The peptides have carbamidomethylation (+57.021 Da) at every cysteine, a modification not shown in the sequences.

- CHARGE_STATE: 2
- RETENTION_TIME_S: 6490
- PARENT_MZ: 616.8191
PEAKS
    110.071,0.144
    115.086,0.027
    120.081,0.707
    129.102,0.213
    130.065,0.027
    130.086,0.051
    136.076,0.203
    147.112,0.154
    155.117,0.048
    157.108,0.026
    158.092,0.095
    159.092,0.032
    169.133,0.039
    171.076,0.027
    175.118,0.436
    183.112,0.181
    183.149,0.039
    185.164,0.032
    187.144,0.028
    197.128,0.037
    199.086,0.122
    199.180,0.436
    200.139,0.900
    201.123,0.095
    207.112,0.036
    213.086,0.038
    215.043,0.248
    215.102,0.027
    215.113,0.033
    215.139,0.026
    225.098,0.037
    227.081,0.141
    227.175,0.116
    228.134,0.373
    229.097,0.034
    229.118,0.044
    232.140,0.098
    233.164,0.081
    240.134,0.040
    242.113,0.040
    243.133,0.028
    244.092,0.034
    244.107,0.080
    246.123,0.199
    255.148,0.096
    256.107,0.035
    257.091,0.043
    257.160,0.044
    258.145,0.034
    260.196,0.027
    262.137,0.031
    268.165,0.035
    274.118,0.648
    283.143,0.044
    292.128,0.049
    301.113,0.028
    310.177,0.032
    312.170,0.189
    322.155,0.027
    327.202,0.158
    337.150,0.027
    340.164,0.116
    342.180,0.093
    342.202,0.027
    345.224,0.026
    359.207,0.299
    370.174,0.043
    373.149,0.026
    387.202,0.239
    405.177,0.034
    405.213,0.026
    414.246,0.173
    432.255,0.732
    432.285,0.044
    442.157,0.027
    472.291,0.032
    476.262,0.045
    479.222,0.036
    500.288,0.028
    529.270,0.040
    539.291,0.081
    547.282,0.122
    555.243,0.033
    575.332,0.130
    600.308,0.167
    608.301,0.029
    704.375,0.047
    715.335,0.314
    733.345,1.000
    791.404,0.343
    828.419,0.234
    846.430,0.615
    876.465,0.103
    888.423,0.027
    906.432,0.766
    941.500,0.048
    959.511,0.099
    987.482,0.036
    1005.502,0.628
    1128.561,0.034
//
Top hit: NLVDSEVMLGR
Conf.: 99%
Modifications: none
Error: +0.5 ppm
Matched intensity: 31%
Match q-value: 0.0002
Precursor neutral mass: 1231.624 Da
Order not fixed by the main ion series: N1-L2
Assignments: y1-H2O (157.108), y1-NH3 (158.092), y1 (175.118), a2 (200.139), y2-NH3 (215.113), b2 (228.134), y2 (232.140), b3-NH3 (310.177), b3 (327.202), y3 (345.224), y7-H2O 2+ (387.202), y4 (476.262), y5 (575.332), prec-NH3 2+ (608.301), y6 (704.375), y7 (791.404), y8 (906.432), y9-H2O (987.482), y9 (1005.502)

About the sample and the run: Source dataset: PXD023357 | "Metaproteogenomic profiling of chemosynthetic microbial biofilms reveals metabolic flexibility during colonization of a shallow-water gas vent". Recorded for this sample: organism: microbial mat metagenome (Epsilon- and Gammaproteobacteria); material: filamentous microbial biofilm; setting: shallow-water marine gas vent, about 3 m depth; extract: total protein, Laemmli buffer and urea, in-gel trypsin digest; method: label-free nanoLC-MS/MS, C18, Q Exactive HF, data-dependent acquisition. The proteins had been digested by trypsin.